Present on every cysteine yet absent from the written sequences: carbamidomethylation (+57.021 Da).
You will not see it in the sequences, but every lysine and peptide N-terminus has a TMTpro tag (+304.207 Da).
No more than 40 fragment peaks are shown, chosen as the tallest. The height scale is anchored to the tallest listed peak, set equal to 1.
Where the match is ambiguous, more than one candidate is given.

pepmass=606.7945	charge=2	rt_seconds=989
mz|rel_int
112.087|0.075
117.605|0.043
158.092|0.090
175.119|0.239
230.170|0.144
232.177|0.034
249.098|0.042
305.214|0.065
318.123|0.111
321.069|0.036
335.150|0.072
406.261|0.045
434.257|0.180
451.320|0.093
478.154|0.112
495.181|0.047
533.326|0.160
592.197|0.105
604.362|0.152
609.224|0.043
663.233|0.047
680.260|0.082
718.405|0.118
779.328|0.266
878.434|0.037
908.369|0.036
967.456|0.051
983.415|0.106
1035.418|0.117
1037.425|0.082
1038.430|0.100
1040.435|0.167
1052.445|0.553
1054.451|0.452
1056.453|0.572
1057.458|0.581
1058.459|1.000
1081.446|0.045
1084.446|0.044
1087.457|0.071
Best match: EVANCCR
Estimated confidence: very high, 99%
Chemical formula: C41[13C]7H82N14[15N]2O16S2; Calculated monoisotopic mass: 1211.5712 Da; Matched intensity: 32%; Residues whose order the peaks leave open: none
Peak labels:
112.087 → imm. R-NH3
158.092 → y1-NH3
175.119 → y1
305.214 → intact tag
318.123 → y2-NH3
335.150 → y2
406.261 → a1
434.257 → b1
478.154 → y3-NH3
495.181 → y3
533.326 → b2
592.197 → y4-NH3
604.362 → b3
609.224 → y4
663.233 → y5-NH3
680.260 → y5
718.405 → b4
779.328 → y6
878.434 → b5

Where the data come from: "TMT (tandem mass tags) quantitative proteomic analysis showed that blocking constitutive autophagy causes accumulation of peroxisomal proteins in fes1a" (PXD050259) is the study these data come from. The sample comes from Arabidopsis thaliana. Sample details: material: seedlings; medium: MS solid medium. The enzyme used for digestion was trypsin. Fragment spectra were generated by HCD and measured on Q Exactive HF.